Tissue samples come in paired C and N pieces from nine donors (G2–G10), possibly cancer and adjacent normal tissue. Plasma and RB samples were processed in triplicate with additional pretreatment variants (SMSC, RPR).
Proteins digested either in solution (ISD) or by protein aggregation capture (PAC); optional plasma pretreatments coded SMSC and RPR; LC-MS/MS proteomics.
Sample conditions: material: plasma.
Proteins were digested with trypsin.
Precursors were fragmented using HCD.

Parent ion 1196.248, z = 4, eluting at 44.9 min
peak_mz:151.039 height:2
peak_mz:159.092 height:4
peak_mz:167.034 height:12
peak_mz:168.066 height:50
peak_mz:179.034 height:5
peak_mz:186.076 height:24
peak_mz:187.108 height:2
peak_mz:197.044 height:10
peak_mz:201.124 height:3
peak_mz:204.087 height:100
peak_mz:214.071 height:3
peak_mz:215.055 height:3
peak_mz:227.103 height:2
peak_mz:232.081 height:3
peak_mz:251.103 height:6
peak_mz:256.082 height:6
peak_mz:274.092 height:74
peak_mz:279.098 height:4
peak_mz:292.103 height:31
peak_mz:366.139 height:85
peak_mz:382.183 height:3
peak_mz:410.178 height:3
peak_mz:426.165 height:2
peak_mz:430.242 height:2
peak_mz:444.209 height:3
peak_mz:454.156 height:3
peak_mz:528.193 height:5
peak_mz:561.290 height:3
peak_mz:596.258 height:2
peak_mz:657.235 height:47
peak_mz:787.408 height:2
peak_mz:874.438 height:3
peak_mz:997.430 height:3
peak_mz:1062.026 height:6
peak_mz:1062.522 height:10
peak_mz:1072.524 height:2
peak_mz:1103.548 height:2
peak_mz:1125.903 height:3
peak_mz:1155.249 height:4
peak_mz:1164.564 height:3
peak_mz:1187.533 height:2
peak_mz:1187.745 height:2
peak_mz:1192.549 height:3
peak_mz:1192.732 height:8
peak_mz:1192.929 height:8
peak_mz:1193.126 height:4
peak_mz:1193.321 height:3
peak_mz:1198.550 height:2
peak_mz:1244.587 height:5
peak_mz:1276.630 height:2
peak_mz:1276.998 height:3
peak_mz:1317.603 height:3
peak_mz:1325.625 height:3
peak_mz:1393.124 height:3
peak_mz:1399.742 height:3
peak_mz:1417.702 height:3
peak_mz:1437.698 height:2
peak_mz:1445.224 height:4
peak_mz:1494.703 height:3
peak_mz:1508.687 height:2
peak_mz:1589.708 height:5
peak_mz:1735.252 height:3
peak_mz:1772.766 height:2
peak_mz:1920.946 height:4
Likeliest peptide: SVQEIQATFFYFTPN[Glycan:HexNAc5Hex6NeuAc3]K at M+1 (high, 90%)
Share of listed intensity explained: 72%; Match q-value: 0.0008; Precursor neutral mass: 4780.963 Da (M+1 peak); Stretches of unproven order: S1-V2, Q3-E4, I5-A7, T8-K16
Ions assigned:
HexNAc oxonium: 204.087
HexHexNAc oxonium: 366.139
NeuAc-H2O oxonium: 274.092
HexNAc-2H2O oxonium: 168.066
HexHexNAcNeuAc oxonium: 657.235
NeuAc oxonium: 292.103
HexNAc-H2O oxonium: 186.076
Y1^2+i: 1062.522
Y1^2: 1062.026
Hex2HexNAc oxonium: 528.193
Y3^2: 1244.587
y9: 1164.564
b4: 444.209
Y4^2: 1325.625
b2: 187.108